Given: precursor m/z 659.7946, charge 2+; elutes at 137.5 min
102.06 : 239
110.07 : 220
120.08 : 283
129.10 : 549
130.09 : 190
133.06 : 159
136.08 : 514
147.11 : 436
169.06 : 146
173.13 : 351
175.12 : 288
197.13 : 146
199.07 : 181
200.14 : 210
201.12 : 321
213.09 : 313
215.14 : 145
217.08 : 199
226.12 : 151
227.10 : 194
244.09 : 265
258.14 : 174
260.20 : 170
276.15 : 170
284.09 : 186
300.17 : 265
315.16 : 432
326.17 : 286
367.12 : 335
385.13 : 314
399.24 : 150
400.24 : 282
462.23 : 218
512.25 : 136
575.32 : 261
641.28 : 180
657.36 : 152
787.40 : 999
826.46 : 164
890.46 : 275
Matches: {"EGDTEPDLWEK": "99%"}
Chemical formula: C57H83N13O23 | Calculated mass: 1317.5725 Da | Error: +1.6 ppm | Intensity explained: 40% | Cleavages seen: 5 of 10 | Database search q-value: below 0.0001 | Residues whose order the peaks leave open: E1-E5, P6-D7
Explained peaks: 787.40 y_6, 129.10 y_1-H2O, 147.11 y_1, 385.13 b_4-H2O, 326.17 PDL internal, 575.32 y_4, 102.06 a_1, 462.23 y_3, 130.09 y_1-NH3, 284.09 b_3-H2O, 258.14 y_2-H2O, 276.15 y_2, 169.06 b_2-H2O, 512.25 PDLW internal

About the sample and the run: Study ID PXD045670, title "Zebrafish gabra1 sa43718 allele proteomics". The specimen is from Danio rerio. Proteomics of whole brain homogenates from zebrafish larvae carrying the gabra1 sa43718 nonsense allele compared with wildtype siblings. Pools of nine brains per genotype with two biological replicates were analysed to find proteins with abnormal expression after loss of gabra1 function. The sample: material: whole brain homogenate. The digestion used trypsin. Acquired on Q Exactive.